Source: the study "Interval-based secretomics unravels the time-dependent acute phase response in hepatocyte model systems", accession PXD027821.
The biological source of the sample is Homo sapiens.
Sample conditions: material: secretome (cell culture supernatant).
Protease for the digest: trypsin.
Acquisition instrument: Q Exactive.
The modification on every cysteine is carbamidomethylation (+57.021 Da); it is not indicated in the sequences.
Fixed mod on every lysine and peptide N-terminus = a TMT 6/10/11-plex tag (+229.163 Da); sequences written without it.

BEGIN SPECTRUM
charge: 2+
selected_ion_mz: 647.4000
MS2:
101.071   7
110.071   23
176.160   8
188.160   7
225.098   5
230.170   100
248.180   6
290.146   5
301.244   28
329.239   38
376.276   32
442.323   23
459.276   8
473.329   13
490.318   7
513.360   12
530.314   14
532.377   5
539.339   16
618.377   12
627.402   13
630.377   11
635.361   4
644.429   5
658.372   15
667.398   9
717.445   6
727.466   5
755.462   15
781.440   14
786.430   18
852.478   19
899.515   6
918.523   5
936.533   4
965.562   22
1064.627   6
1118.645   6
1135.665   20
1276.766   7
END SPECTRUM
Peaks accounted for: [(101.071, "imm. Q"), (230.170, "tag ion"), (301.244, "a1"), (329.239, "b1"), (376.276, "y1"), (442.323, "b2"), (513.360, "b3"), (539.339, "y2"), (627.402, "b4"), (667.398, "y3"), (727.466, "a5"), (755.462, "b5"), (781.440, "y4"), (852.478, "y5"), (918.523, "b6"), (965.562, "y6")]
First choice: VLANQYK
Conf.: very strong
Calculated mass: 1292.7858 Da
Mass error: -0.3 ppm
Intensity explained: 62%
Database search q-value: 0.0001
Species: Homo sapiens
Precursor neutral mass: 1292.785 Da
Stretches of unproven order: none